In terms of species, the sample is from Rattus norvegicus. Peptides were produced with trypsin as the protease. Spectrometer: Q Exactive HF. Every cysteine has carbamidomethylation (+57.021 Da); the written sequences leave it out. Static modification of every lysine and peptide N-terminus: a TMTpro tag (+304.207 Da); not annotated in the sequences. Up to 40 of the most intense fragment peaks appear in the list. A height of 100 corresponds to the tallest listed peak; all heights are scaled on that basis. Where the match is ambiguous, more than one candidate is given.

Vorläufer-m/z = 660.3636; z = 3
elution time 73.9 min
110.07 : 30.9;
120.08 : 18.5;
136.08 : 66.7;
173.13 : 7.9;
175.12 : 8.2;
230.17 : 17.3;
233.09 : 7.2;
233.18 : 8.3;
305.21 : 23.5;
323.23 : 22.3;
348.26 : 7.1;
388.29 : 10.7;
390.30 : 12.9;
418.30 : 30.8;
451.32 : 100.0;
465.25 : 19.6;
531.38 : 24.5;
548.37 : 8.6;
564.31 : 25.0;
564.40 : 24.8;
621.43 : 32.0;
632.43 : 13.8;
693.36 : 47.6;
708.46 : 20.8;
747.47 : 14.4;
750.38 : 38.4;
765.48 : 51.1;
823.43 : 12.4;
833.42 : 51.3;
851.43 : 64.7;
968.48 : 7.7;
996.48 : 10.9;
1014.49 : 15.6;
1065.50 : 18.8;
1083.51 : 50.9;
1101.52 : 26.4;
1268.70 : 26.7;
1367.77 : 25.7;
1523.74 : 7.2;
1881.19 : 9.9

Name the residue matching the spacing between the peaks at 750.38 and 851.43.
The gap amounts to 101.05; the matching residue is threonine (T) at residue mass 101.05.

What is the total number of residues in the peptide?
The peptide has 13 residues.

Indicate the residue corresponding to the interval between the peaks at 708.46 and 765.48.
The residue mass of glycine (G) is 57.02, which matches the gap of 57.02.

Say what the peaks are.
| m/z | ion |
|---|---|
| 451.32 | y1 |
| 564.40 | y2 |
| 621.43 | y3 |
| 708.46 | y4 |
| 765.48 | y5 |
| 465.25 | b1 |
| 564.31 | b2 |
| 693.36 | b3 |
| 750.38 | b4 |
| 851.43 | b5 |
| 1014.49 | b6 |
| 1101.52 | b7 |
| 747.47 | y5-H2O |
| 833.42 | b5-H2O |
| 996.48 | b6-H2O |
| 1083.51 | b7-H2O |
| 823.43 | a5 |
| 136.08 | imm(Y) |
| 305.21 | intact tag |

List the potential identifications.
CVEGTYSLGSGIK
Est. probability: 99%

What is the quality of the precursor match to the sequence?
The calculated m/z is 660.3636, so the error is 0.0 ppm.

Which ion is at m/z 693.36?
m/z 693.36 corresponds to b3, i.e. the first 3 residues (CVE), charge 1+.

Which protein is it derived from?
Similar to RIKEN cDNA 9330182L06 (Predicted), isoform CRA_a (Elapor2, A6K224), residues 122 to 134 (shared; other genes: 1).